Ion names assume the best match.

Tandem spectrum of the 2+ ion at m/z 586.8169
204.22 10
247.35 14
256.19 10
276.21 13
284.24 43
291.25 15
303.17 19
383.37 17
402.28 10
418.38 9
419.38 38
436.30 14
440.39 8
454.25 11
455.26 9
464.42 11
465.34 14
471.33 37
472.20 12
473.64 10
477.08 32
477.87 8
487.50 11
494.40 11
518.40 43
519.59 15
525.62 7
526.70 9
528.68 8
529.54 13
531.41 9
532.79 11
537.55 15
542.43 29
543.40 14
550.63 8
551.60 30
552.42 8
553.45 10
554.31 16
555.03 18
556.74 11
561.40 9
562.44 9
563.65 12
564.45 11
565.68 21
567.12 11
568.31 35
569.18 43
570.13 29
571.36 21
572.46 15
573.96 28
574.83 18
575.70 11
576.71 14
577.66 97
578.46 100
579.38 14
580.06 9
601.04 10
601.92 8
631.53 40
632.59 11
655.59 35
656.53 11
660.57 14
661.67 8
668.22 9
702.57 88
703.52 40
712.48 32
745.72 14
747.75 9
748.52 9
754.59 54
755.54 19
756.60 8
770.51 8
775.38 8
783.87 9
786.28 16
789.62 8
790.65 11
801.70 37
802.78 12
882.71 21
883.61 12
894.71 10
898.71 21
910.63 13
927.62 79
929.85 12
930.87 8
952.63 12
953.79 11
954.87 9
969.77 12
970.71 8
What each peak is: y2 at 204.22, y3 at 291.25, y4 at 419.38, y5 at 518.40, y6 at 631.53, y7 at 702.57, y8 at 801.70, b5 at 471.33, b6 at 542.43, b7 at 655.59, b8 at 754.59, b9 at 882.71, b5-NH3 at 454.25, b10-NH3 at 952.63, precursor-H2O++ at 577.66, b5 isotope at 472.20, y5 isotope at 519.59, y6 isotope at 632.59, b7 isotope at 656.53, y7 isotope at 703.52, b8 isotope at 755.54, y8 isotope at 802.78, b9 isotope at 883.61
Call: GGEQVALVQSGK (firm)
Modified residues: none
Elemental formula: C49H85N15O18
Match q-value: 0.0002
Order not shown by the fragments: G1-Q4, G11-K12

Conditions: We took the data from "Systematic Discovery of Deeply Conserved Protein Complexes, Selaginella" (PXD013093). Sample organism: Selaginella moellendorffii. Sample details: run type: fraction series; material: green tissue; extract: native protein extract, size exclusion chromatography; fraction: SEC fraction 12. Proteolytic enzyme: trypsin. Instrument: Orbitrap Fusion Lumos. Fragment m/z values are accurate only to about 0.5.